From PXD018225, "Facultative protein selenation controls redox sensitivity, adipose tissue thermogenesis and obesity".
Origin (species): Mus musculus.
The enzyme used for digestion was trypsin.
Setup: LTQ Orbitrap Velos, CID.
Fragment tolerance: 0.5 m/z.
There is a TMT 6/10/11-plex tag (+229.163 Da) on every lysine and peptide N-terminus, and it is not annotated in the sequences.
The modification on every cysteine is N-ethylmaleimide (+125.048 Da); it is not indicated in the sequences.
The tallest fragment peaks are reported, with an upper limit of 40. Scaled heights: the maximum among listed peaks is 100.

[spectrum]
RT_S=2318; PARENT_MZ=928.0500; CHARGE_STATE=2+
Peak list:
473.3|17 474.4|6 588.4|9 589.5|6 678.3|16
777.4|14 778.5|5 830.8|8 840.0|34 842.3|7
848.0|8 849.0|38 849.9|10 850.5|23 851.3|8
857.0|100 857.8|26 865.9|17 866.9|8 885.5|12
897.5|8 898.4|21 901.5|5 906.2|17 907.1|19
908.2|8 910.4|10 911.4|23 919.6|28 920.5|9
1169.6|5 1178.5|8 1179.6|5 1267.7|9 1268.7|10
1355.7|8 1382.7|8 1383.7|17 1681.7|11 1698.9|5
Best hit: SRDVPSFGPPIPK
P(correct): 0.90
Modifications: only the fixed ones
Theoretical neutral mass: 1854.0769 Da
Precursor mass error: +4.6 ppm
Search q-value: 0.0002
Source protein: Signal-induced proliferation-associated 1-like protein 1 (Sipa1l1, Q8C0T5)
Species: Mus musculus
Neutral mass: 1854.085 Da
Residues the ladder does not order: S1-D3, V4-K13
Peaks accounted for: 473.3 b2 or y2 | 588.4 b3 | 1267.7 y10